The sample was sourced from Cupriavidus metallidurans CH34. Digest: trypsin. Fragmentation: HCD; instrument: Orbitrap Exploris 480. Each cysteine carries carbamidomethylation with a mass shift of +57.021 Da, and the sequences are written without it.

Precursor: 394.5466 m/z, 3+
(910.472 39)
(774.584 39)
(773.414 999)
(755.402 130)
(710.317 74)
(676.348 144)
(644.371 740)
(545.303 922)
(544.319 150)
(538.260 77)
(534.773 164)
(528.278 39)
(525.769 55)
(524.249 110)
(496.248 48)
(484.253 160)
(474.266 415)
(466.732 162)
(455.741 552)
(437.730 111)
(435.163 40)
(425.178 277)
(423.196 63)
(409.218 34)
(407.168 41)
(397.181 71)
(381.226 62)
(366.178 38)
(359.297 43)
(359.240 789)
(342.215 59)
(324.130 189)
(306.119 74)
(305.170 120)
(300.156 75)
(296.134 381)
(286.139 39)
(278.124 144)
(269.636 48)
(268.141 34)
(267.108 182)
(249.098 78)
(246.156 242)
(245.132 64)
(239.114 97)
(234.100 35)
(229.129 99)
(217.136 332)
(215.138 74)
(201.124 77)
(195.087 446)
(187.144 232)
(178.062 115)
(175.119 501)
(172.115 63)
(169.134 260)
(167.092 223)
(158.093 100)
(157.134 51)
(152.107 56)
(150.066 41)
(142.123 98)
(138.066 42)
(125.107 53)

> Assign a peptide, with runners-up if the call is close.
LTGHEVADLAR
Assignment confidence: confident
Other contenders: none close

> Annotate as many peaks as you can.
y1+ = 175.12 | y2+ = 246.16 | y3+ = 359.24 | y4+ = 474.27 | y5+ = 545.30 | y6+ = 644.37 | y7+ = 773.41 | y8+ = 910.47 | y8++ = 455.74 | y9++ = 484.25 | y10++ = 534.77 | b2+ = 215.14 | b4+ = 409.22 | b5+ = 538.26 | b5++ = 269.64 | y1-NH3+ = 158.09 | y2-NH3+ = 229.13 | y3-NH3+ = 342.22 | y5-NH3+ = 528.28 | y7-H2O+ = 755.40 | y10-H2O++ = 525.77 | a2+ = 187.14 | a4+ = 381.23 | internal GH-CO = 167.09 | internal GH = 195.09 | internal HE-CO = 239.11 | internal HE-H2O = 249.10 | internal HE = 267.11 | internal TGH-H2O = 278.12 | internal VAD = 286.14 | internal TGH = 296.13 | internal EVA = 300.16 | internal GHE-H2O = 306.12 | internal GHE = 324.13 | internal HEV = 366.18 | internal GHEV = 423.20 | internal TGHE = 425.18

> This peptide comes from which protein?
1-(5-phosphoribosyl)-5-[(5-phosphoribosylamino)methylideneamino] imidazole-4-carboxamide isomerase (hisA, Q1LIB1), residues 145 to 155.